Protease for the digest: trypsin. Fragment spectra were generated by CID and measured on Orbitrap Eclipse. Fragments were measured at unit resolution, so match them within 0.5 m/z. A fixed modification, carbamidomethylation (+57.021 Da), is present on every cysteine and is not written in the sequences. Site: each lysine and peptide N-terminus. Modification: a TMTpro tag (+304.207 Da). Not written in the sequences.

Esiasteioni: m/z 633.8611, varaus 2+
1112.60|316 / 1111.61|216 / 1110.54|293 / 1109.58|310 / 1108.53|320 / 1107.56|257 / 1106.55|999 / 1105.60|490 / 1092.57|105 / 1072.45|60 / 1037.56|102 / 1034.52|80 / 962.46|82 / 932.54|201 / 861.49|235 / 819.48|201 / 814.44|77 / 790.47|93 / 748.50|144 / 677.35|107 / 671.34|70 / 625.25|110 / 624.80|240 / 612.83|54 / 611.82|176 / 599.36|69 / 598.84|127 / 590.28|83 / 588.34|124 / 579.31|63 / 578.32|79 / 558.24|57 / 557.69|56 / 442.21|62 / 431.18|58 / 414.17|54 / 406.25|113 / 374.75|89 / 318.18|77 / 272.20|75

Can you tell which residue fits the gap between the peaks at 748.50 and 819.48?
Between the peaks lies a gap of 70.98, matching alanine (A), for which the residue mass is 71.04.

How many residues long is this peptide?
9 residues in total.

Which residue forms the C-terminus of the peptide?
Arginine, written R.

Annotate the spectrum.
[(590.28, "y5"), (790.47, "y7"), (861.49, "y8"), (406.25, "b1"), (578.32, "b3"), (677.35, "b4"), (748.50, "b5"), (819.48, "b6"), (932.54, "b7"), (1092.57, "b8"), (318.18, "y2-NH3"), (671.34, "y6-H2O"), (624.80, "precursor-H2O 2+")]

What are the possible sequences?
TATVAALCR
How sure: very high, 99%

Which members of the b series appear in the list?
b1, b3, b4, b5, b6, b7 and b8.

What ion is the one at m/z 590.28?
That's y5 at m/z 590.28, in other words the last 5 residues (AALCR), charge 1+.